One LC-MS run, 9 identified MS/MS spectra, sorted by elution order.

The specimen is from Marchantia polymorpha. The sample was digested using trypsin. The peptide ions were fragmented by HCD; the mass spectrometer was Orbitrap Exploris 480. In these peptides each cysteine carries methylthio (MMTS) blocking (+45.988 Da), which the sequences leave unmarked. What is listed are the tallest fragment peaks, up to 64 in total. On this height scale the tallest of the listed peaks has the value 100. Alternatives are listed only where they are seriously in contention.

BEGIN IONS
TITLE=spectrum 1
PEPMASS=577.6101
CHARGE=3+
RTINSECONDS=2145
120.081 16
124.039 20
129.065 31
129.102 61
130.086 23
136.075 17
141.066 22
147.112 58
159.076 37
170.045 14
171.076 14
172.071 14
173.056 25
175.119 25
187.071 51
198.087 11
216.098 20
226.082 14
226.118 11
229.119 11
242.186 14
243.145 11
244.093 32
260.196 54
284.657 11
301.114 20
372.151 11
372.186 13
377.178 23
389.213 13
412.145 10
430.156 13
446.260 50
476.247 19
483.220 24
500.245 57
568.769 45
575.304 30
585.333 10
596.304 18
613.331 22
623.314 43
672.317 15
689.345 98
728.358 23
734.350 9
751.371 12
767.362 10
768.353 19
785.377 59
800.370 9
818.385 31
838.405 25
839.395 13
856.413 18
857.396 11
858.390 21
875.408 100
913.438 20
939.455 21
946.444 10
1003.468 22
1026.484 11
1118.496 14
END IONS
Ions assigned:
mz,ion
147.112,y(1) +K
260.196,y(2) +L
446.260,y(4) +GE
575.304,y(5) +E
689.345,y(6) +N
818.385,y(7) +E
875.408,y(8) +G
946.444,y(9) +A
1003.468,y(10) +G
1118.496,y(11) +D
243.145,b(2) +KN
372.186,b(3) +E
500.245,b(4) +Q
613.331,b(5) +L
728.358,b(6) +D
785.377,b(7) +G
856.413,b(8) +A
913.438,b(9) +G
129.102,y(1)-H2O
130.086,y(1)-NH3
242.186,y(2)-H2O
672.317,y(6)-NH3
800.370,y(7)-H2O
857.396,y(8)-H2O
858.390,y(8)-NH3
226.118,b(2)-NH3
483.220,b(4)-NH3
596.304,b(5)-NH3
767.362,b(7)-H2O
768.353,b(7)-NH3
838.405,b(8)-H2O
839.395,b(8)-NH3
585.333,a(5)
129.065,GA internal
159.076,GE-CO internal
173.056,DG internal
187.071,GE internal
216.098,NE-CO internal
226.082,NE-H2O internal
229.119,LD internal
244.093,NE internal
301.114,GEN internal
372.151,NEQ internal
430.156,GENE internal
Proposed sequence: KNEQLDGAGENEGELK (prob. 0.99)
Theoretical neutral mass: 1729.8119 Da
Taxon: Marchantia polymorpha

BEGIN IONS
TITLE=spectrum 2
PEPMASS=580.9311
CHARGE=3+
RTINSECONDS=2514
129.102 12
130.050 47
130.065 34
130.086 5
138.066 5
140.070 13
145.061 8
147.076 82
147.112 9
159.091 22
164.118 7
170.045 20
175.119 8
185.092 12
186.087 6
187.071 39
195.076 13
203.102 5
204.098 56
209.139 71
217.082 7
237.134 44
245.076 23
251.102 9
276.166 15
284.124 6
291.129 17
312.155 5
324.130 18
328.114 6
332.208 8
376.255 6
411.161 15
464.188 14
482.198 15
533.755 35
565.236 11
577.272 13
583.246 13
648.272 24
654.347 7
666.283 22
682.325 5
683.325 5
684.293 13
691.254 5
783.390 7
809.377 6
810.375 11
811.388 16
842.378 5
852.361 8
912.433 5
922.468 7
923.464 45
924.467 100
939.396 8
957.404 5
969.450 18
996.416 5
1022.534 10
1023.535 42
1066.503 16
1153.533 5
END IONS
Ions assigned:
mz,ion
147.112,y(1) +K
376.255,y(3) +TK
654.347,y(5) +YD
783.390,y(6) +E
912.433,y(7) +E
969.450,y(8) +G
1066.503,y(9) +P
533.755,y(9)^2
1153.533,y(10) +S
577.272,y(10)^2
129.102,y(1)-H2O
130.086,y(1)-NH3
328.114,b(3)-H2O
203.102,a(2)
Proposed sequence: ETDELSPGEEYDTKK (prob. 0.90)
Theoretical neutral mass: 1739.7738 Da
Taxon: Marchantia polymorpha

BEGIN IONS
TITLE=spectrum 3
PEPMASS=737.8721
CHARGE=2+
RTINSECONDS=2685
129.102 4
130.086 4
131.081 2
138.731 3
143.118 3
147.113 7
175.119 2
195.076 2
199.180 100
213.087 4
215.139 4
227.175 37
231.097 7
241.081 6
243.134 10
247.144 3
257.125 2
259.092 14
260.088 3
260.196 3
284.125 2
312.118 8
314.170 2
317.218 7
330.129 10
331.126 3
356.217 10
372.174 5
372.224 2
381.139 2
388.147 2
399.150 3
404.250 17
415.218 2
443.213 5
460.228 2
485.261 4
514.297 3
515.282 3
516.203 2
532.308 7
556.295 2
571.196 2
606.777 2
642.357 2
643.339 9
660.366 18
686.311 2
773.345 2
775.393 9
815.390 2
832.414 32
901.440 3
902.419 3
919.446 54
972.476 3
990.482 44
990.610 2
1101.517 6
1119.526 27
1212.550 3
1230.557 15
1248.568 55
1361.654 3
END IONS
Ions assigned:
mz,ion
147.113,y(1) +K
260.196,y(2) +L
317.218,y(3) +G
404.250,y(4) +S
532.308,y(5) +Q
660.366,y(6) +Q
775.393,y(7) +D
832.414,y(8) +G
919.446,y(9) +S
460.228,y(9)^2
990.482,y(10) +A
1119.526,y(11) +E
1248.568,y(12) +E
1361.654,y(13) +I
227.175,b(2) +LI
356.217,b(3) +E
485.261,b(4) +E
556.295,b(5) +A
129.102,y(1)-H2O
130.086,y(1)-NH3
514.297,y(5)-H2O
515.282,y(5)-NH3
642.357,y(6)-H2O
901.440,y(9)-H2O
902.419,y(9)-NH3
972.476,y(10)-H2O
1101.517,y(11)-H2O
1230.557,y(12)-H2O
199.180,a(2)
215.139,IE-CO internal
231.097,EE-CO internal
241.081,EE-H2O internal
243.134,IE internal
257.125,QQ internal
259.092,EE internal
260.088,SGD internal
312.118,EEA-H2O internal
330.129,EEA internal
331.126,ASGD internal
372.174,IEE internal
388.147,SGDQ internal
443.213,IEEA internal
Proposed sequence: LIEEASGDQQSGLK (prob. 0.99)
Theoretical neutral mass: 1473.7311 Da
Taxon: Marchantia polymorpha

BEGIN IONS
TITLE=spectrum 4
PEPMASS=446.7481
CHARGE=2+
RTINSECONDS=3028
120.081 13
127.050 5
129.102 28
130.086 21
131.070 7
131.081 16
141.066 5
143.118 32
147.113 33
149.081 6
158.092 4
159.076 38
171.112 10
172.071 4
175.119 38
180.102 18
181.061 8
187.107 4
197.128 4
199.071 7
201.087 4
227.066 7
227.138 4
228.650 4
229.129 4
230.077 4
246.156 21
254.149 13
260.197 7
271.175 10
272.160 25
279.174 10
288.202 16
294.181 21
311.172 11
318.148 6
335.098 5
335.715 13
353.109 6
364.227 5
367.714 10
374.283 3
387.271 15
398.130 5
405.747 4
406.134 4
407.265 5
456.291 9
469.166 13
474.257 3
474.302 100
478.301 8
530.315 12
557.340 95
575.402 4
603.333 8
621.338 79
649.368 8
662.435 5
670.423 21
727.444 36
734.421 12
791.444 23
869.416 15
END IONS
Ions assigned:
mz,ion
175.119,y(1) +R
288.202,y(2) +I
387.271,y(3) +V
474.302,y(4) +S
621.338,y(5) +M[Oxidation]
311.172,y(5)^2
734.421,y(6) +L
367.714,y(6)^2
791.444,y(7) +G
159.076,b(2) +TG
272.160,b(3) +L
158.092,y(1)-NH3
271.175,y(2)-NH3
456.291,y(4)-H2O
228.650,y(4)-H2O^2
557.340,y(5)-CH4SO
603.333,y(5)-H2O
279.174,y(5)-CH4SO^2
670.423,y(6)-CH4SO
335.715,y(6)-CH4SO^2
727.444,y(7)-CH4SO
141.066,b(2)-H2O
254.149,b(3)-H2O
131.081,a(2)
143.118,GL-CO internal
171.112,GL internal
187.107,SV internal
318.148,GLM[Oxidation] internal
Proposed sequence: TGLM[Oxidation]SVIR (prob. 0.99)
Theoretical neutral mass: 891.4848 Da

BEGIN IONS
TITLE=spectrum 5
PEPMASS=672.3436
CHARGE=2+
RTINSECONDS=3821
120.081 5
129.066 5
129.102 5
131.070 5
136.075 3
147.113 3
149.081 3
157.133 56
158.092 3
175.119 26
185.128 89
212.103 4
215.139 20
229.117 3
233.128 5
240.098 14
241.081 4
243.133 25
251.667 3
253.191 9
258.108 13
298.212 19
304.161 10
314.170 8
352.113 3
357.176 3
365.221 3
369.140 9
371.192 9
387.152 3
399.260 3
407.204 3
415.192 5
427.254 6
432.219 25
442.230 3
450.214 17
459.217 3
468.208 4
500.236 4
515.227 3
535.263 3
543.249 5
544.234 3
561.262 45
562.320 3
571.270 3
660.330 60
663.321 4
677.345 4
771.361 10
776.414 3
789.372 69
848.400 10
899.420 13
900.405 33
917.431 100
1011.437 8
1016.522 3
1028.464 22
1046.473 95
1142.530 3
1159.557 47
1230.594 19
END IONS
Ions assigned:
mz,ion
175.119,y(1) +R
304.161,y(2) +E
432.219,y(3) +Q
561.262,y(4) +E
660.330,y(5) +V
789.372,y(6) +E
917.431,y(7) +Q
459.217,y(7)^2
1046.473,y(8) +E
1159.557,y(9) +L
1230.594,y(10) +A
185.128,b(2) +LA
298.212,b(3) +L
427.254,b(4) +E
158.092,y(1)-NH3
415.192,y(3)-NH3
543.249,y(4)-H2O
544.234,y(4)-NH3
771.361,y(6)-H2O
899.420,y(7)-H2O
900.405,y(7)-NH3
450.214,y(7)-H2O^2
1028.464,y(8)-H2O
515.227,y(8)-NH3^2
1142.530,y(9)-NH3
157.133,a(2)
399.260,a(4)
215.139,LE-CO internal
229.117,EV internal
240.098,EQ-H2O internal
243.133,LE internal
258.108,EQ internal
314.170,ALE internal
357.176,QEV internal
369.140,EQE-H2O internal
371.192,LEQ internal
387.152,EQE internal
442.230,ALEQ internal
500.236,LEQE internal
Proposed sequence: LALEQEVEQER (prob. 0.99)
Theoretical neutral mass: 1342.6729 Da
Taxon: Marchantia polymorpha

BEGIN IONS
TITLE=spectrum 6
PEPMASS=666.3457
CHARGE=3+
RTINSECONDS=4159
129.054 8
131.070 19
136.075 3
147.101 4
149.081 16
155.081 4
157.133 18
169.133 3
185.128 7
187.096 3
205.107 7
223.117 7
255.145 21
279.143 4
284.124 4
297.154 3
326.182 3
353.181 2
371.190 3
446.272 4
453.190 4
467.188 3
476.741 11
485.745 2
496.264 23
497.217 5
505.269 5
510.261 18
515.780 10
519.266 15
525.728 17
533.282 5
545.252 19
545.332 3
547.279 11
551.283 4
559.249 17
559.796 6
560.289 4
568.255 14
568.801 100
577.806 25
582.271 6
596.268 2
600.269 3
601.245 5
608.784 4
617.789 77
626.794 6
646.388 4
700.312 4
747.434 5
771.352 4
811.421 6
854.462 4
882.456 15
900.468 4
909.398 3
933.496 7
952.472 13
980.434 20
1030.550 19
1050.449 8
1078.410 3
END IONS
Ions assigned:
mz,ion
446.272,y(4)
646.388,y(6) +TV
747.434,y(7) +T
933.496,y(9) +GE
1030.550,y(10) +P
515.780,y(10)^2
601.245,b(6)
700.312,b(7) +V
771.352,b(8) +A
Proposed sequence: EAEEAAVAPVPGETTVVTAR (prob. 0.90)
Theoretical neutral mass: 1996.0113 Da

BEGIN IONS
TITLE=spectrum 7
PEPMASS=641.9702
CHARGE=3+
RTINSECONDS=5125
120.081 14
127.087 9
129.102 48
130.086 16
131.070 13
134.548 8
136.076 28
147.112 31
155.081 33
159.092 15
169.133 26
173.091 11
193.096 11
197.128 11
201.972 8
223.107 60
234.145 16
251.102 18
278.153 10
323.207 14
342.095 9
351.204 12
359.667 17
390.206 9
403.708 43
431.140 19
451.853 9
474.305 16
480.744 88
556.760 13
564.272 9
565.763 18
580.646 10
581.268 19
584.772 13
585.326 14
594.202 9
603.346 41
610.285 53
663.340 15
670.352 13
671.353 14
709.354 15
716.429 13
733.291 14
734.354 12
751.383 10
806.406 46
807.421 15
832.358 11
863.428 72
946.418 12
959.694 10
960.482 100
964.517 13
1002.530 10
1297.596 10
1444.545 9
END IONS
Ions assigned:
mz,ion
147.112,y(1) +K
278.153,y(2) +M
610.285,y(6)
709.354,y(7) +V
806.406,y(8) +P
403.708,y(8)^2
863.428,y(9) +G
960.482,y(10) +P
480.744,y(10)^2
251.102,b(2) +SY
129.102,y(1)-H2O
130.086,y(1)-NH3
946.418,b(9)-H2O
223.107,a(2)
127.087,PG-CO internal
155.081,PG internal
169.133,PV-CO internal
197.128,PV internal
351.204,PGPV internal
431.140,AEDD internal
136.076,immonium Y
Proposed sequence: SYAEDDLGLPGPVSSSAMK (prob. 0.90)
Theoretical neutral mass: 1922.8932 Da

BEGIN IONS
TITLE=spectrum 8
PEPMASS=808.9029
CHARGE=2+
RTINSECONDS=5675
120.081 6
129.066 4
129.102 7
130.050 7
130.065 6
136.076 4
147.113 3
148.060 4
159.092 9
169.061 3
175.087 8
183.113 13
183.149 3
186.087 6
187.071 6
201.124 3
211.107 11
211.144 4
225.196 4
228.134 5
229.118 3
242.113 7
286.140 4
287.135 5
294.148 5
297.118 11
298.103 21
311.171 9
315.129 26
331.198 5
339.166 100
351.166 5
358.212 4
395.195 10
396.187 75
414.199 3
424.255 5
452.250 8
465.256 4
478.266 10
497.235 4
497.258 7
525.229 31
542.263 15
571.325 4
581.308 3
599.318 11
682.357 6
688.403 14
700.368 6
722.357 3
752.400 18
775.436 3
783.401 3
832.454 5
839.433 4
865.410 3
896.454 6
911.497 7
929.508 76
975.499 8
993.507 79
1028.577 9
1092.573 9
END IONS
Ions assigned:
mz,ion
147.113,y(1) +K
294.148,y(2) +M[Oxidation]
395.195,y(3) +T
542.263,y(4) +F
752.400,y(6) +PI
839.433,y(7) +S
896.454,y(8) +G
993.507,y(9) +P
497.258,y(9)^2
1092.573,y(10) +V
211.107,b(2) +[Gln->pyro-Glu]-QV
339.166,b(3) +Q
396.187,b(4) +G
525.229,b(5) +E
865.410,b(9)
129.102,y(1)-H2O
331.198,y(3)-CH4SO
478.266,y(4)-CH4SO
688.403,y(6)-CH4SO
775.436,y(7)-CH4SO
832.454,y(8)-CH4SO
929.508,y(9)-CH4SO
975.499,y(9)-H2O
465.256,y(9)-CH4SO^2
1028.577,y(10)-CH4SO
183.113,a(2)
311.171,a(3)
497.235,a(5)
169.061,GE-H2O internal
183.149,PI-CO internal
186.087,QG internal
187.071,GE internal
201.124,EV-CO internal
211.144,PI internal
228.134,VQ internal
229.118,EV internal
242.113,PGS internal
286.140,GEV internal
297.118,QGE-H2O internal
315.129,QGE internal
358.212,PIF internal
414.199,VQGE internal
452.250,PGSPI internal
599.318,PGSPIF internal
120.081,immonium F
Proposed sequence: [Gln->pyro-Glu]-QVQGEVPGSPIFTM[Oxidation]K (prob. 0.99)
Theoretical neutral mass: 1615.7916 Da
Taxon: Marchantia polymorpha

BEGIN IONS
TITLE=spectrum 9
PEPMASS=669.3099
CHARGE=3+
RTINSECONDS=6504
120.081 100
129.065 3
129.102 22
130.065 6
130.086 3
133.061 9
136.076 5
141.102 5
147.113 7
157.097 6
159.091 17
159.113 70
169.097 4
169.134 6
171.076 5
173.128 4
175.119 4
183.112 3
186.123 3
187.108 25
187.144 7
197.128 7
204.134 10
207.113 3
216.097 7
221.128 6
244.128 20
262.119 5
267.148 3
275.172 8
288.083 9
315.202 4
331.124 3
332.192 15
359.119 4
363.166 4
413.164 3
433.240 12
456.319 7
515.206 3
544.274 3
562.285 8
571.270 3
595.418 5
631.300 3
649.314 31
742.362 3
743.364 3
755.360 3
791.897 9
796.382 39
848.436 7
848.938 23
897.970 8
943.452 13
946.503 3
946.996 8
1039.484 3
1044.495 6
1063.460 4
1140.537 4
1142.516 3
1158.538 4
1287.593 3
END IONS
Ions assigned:
mz,ion
147.113,y(1) +K
204.134,y(2) +G
275.172,y(3) +A
332.192,y(4) +G
433.240,y(5) +T
562.285,y(6) +E
649.314,y(7) +S
796.382,y(8) +F
943.452,y(9) +F
1044.495,y(10) +T
1158.538,y(11) +N
187.108,b(2) +SV
244.128,b(3) +G
1063.460,b(11)
129.102,y(1)-H2O
130.086,y(1)-NH3
186.123,y(2)-H2O
544.274,y(6)-H2O
631.300,y(7)-H2O
1140.537,y(11)-H2O
1287.593,y(12)-H2O
169.097,b(2)-H2O
159.113,a(2)
129.065,GA internal
157.097,VG internal
216.097,NT internal
262.119,FN internal
288.083,GDD internal
359.119,GDDA internal
363.166,FNT internal
120.081,immonium F
Proposed sequence: SVGVGDDAFNTFFSETGAGK (prob. 0.99)
Theoretical neutral mass: 2004.9065 Da
Taxon: Marchantia polymorpha